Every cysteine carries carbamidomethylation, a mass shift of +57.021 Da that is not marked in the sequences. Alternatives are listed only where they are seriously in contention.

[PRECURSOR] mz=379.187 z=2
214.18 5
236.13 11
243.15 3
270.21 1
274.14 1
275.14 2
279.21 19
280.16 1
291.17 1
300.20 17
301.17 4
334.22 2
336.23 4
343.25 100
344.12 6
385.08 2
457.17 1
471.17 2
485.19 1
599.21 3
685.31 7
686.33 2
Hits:
* AMPDAPR | 55%
Observed mass: 756.359 Da
Assigned peaks: b3 at 300.20, y3 at 343.25

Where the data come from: Conditions of this sample: organism: Mus musculus gut microbiota; material: stool; treatment: 15N-labelled diet; mixture: labelled sample plus unlabelled day 0 reference. Protease used: trypsin. Acquisition: CID on LTQ Orbitrap Elite. Fragment masses are of low resolution, good to about 0.5 m/z.